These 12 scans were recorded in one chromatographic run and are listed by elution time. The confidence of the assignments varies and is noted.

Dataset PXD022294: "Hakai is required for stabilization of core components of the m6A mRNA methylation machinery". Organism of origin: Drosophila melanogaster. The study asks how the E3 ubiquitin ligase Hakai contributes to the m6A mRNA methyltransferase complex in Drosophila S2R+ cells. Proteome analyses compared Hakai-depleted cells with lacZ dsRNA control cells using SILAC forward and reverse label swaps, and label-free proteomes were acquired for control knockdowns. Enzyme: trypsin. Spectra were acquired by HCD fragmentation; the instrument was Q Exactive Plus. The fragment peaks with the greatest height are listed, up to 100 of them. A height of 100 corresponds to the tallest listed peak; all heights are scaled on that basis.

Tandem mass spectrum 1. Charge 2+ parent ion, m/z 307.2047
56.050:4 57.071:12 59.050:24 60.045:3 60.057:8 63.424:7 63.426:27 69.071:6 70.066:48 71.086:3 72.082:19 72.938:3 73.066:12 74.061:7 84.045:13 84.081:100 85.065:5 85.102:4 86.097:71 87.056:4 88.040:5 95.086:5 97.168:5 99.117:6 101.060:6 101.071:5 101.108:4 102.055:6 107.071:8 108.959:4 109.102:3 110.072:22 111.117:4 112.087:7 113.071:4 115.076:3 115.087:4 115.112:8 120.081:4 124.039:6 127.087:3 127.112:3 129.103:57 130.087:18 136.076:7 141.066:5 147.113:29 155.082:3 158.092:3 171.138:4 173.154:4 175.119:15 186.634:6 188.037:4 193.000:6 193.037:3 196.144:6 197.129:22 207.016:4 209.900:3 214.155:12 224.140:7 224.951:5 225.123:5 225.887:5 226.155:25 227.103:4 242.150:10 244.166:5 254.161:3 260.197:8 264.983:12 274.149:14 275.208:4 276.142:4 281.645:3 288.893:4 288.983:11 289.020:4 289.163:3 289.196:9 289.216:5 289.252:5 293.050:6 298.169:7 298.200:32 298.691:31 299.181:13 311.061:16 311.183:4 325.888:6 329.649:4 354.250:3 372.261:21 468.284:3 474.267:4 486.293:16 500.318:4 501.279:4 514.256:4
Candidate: not identified

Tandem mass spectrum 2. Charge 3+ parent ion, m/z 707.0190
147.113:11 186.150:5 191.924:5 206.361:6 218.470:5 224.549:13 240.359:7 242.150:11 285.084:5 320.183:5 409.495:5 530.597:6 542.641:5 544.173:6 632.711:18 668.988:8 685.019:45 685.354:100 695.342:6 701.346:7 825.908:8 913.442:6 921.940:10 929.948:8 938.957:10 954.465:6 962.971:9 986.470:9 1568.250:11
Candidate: no reliable match

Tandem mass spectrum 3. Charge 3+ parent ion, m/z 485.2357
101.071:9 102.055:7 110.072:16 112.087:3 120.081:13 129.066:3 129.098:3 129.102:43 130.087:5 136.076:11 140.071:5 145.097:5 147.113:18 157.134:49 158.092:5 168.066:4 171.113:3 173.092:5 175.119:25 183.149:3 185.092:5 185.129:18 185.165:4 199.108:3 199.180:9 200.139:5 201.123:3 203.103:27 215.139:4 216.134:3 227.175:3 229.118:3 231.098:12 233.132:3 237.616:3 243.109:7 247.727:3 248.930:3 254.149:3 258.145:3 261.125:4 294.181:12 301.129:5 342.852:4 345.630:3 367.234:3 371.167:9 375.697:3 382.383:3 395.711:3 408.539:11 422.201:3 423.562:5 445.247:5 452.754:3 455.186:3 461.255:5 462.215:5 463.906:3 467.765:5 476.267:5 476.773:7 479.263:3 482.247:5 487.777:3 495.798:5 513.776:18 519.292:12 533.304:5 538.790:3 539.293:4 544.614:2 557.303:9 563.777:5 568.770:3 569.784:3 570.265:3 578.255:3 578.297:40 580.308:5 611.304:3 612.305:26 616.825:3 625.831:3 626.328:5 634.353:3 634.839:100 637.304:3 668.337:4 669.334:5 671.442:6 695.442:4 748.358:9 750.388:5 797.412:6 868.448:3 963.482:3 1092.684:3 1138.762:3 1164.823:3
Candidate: TEM[+15.9949]ISKPQNDFK [favoured]
Marked peaks:
101.071	imm Q
102.055	imm E
120.081	imm F
129.102	y1-H2O
130.087	y1-NH3
147.113	y1
203.103	a2
231.098	b2
294.181	y2
408.539	y10+++
463.906	precursor-CH4SO+++
482.247	y8++
538.790	y9++
539.293	y9++ 13C
578.255	b5
580.308	y10-CH4SO++
612.305	y10++
748.358	y6
963.482	y8

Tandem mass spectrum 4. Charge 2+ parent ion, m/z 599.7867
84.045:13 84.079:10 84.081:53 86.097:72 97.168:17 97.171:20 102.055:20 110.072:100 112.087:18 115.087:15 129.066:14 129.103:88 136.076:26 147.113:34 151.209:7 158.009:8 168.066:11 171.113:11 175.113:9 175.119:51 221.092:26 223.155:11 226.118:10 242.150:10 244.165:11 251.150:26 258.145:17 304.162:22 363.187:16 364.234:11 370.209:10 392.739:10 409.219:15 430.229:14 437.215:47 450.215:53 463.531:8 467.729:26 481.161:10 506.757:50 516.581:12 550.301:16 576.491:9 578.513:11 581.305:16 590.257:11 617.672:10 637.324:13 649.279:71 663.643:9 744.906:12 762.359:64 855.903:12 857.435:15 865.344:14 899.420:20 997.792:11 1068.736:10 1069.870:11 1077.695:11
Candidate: ADLHISEEER [probable]
Marked peaks:
84.045	imm E-H2O
86.097	imm L/I
102.055	imm E
110.072	imm H
112.087	imm R-NH3
175.119	y1
223.155	internal-LH-CO
251.150	internal-LH
304.162	y2
364.234	internal-LHI
409.219	a4
437.215	b4
450.215	y7++
506.757	y8++
550.301	b5
649.279	y5
762.359	y6
899.420	y7

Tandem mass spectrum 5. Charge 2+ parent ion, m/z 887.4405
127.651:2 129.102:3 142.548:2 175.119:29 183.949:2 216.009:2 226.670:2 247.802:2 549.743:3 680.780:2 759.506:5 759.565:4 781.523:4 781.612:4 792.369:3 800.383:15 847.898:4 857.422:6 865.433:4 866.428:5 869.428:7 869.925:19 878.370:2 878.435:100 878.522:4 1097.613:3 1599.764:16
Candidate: unknown

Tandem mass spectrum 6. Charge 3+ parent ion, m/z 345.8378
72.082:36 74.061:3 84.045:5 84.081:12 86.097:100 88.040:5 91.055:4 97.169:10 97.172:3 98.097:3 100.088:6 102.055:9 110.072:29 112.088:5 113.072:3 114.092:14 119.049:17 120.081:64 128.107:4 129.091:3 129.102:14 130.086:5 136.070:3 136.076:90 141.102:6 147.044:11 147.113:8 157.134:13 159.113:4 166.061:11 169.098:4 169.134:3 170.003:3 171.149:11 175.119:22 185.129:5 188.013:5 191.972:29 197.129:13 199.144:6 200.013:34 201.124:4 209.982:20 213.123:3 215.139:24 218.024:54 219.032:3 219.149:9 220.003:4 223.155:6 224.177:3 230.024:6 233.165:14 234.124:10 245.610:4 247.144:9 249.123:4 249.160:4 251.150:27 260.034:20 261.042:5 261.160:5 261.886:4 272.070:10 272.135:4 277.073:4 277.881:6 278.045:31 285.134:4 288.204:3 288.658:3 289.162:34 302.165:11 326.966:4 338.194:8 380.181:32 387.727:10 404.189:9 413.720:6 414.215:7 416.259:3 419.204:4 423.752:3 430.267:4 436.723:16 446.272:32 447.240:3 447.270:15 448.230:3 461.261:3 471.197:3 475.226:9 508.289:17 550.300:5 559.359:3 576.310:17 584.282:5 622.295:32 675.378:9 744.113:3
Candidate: YLHFADNR [secure]
Marked peaks:
86.097	imm L/I
88.040	imm D
110.072	imm H
112.088	imm R-NH3
120.081	imm F
136.076	imm Y
175.119	y1
249.160	a2
272.135	y2-NH3
289.162	y2
380.181	y6++
404.189	y3
414.215	b3
436.723	y7++
471.197	internal-HFAD
475.226	y4
622.295	y5

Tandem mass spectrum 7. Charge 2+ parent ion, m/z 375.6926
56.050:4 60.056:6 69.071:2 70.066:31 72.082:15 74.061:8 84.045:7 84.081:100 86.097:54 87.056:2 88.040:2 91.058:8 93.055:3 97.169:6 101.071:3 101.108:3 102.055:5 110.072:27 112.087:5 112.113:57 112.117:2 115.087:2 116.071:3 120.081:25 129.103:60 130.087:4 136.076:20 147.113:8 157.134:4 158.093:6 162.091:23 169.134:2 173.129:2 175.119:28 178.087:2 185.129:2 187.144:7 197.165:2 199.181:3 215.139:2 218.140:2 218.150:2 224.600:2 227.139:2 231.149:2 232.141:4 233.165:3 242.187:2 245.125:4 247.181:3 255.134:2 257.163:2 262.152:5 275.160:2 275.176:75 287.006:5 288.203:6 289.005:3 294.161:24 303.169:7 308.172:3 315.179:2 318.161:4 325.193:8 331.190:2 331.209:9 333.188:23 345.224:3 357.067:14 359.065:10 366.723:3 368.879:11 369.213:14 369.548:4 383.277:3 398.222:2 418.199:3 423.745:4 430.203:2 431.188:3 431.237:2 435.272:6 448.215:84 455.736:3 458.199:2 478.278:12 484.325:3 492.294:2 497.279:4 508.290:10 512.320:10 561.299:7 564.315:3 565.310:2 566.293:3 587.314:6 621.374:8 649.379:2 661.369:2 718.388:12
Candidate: no peptide assigned

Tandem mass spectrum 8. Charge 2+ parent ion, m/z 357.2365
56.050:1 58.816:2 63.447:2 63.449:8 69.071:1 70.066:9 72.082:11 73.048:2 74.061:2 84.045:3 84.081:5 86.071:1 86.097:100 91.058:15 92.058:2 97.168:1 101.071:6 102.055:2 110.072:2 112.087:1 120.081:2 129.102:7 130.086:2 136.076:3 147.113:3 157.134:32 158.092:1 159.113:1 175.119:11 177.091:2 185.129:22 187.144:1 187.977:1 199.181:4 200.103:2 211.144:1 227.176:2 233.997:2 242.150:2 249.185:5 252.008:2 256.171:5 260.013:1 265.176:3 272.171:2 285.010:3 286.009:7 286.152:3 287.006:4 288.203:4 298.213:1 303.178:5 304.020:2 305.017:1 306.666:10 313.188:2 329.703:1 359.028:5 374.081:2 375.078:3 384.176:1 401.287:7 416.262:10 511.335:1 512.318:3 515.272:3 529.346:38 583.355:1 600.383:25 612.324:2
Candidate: unknown

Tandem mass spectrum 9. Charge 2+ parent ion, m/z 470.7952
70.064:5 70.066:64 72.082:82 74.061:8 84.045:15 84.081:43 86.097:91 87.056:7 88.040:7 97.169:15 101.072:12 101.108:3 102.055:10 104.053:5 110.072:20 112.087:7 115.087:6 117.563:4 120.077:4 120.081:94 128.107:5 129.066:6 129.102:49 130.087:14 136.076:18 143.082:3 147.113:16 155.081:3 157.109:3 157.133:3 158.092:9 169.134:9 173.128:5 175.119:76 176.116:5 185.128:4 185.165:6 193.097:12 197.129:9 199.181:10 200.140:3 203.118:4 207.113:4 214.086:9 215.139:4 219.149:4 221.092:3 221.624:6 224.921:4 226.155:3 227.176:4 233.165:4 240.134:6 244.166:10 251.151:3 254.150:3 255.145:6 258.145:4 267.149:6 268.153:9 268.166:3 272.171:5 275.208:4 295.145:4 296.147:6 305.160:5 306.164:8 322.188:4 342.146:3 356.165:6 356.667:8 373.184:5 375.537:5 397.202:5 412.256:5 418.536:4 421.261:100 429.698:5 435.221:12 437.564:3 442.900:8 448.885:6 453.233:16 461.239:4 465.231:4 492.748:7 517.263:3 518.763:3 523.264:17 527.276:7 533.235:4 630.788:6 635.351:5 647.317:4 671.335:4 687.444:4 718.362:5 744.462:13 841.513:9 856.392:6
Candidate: VPGLDALKK [uncertain]
Marked peaks:
70.066	imm P
72.082	imm V
84.081	imm K-NH3
86.097	imm L/I
88.040	imm D
101.108	imm K
129.102	y1-H2O
130.087	y1-NH3
147.113	y1
169.134	a2
197.129	b2
226.155	a3
254.150	b3
268.166	internal-PGL
275.208	y2
412.256	y8-H2O++
421.261	y8++
687.444	y6
744.462	y7
841.513	y8

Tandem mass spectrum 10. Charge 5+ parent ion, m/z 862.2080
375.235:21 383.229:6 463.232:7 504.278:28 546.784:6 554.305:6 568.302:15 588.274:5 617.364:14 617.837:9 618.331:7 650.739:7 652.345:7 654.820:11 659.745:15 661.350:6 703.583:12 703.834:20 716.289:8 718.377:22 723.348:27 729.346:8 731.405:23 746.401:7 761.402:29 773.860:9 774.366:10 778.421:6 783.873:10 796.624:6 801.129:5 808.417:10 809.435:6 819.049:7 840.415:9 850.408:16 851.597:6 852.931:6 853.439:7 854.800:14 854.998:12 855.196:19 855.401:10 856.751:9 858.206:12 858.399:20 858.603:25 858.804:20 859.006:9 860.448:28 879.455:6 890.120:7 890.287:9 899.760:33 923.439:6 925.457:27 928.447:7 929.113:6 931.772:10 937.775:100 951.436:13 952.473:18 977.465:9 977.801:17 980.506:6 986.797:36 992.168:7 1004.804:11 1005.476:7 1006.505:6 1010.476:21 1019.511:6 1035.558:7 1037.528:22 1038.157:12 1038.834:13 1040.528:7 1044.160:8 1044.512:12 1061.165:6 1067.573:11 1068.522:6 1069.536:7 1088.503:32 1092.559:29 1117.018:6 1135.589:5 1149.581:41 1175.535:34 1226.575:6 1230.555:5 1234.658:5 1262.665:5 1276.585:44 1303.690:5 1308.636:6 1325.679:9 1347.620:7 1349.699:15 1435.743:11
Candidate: none found
Seems to contain ions of: SVLHNQVM[+15.9949]PLVSIGPDASLYDAIK/3 at m/z 861.79, with b7 778.421, y7 809.435, b8 925.457, y10 1092.559, b10 1135.589, y11 1149.581, b11 1234.658, y12 1262.665, y13 1349.699

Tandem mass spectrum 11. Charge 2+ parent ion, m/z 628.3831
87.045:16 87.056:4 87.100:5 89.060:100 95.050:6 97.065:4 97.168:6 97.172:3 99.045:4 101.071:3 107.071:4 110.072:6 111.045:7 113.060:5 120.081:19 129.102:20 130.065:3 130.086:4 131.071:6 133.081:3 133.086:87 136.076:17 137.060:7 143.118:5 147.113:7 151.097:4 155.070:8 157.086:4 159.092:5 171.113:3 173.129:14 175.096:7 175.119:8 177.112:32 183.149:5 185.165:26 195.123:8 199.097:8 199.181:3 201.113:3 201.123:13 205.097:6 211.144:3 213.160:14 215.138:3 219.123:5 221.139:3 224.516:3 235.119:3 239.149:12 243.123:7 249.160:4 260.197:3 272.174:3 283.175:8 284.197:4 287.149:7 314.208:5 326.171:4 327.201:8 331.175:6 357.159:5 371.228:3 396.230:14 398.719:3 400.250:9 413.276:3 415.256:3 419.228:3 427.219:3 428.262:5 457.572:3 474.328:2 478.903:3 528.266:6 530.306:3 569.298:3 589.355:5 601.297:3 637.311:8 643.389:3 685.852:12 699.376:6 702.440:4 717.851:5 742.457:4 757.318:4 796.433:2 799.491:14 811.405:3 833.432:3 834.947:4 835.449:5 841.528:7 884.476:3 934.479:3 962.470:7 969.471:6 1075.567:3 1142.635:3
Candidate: none found
Seems to contain ions of: IVAVC[+125.0477]KDDIPLDTLLK/3 at m/z 627.69, with y1 147.113, b2 213.160, y2 260.197, b3 284.197, y4 474.328, y5 589.355, y6 702.440, y7 799.491, b8 969.471, y10 1142.635

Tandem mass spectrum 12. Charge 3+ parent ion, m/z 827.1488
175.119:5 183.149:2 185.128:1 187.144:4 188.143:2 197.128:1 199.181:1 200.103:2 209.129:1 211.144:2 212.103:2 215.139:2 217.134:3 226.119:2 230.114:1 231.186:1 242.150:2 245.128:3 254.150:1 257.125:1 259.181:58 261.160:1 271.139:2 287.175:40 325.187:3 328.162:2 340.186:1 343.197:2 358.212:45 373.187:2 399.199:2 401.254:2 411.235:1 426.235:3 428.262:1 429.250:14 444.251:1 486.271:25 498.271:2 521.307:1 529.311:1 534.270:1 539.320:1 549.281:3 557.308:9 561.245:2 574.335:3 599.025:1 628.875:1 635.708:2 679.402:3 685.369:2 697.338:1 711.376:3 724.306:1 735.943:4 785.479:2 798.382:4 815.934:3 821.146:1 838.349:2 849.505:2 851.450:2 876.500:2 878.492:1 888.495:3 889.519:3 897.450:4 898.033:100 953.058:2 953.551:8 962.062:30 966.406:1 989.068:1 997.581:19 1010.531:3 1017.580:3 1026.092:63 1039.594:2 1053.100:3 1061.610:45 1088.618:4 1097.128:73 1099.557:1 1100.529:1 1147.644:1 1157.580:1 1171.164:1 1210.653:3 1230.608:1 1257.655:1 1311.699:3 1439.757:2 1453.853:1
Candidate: none found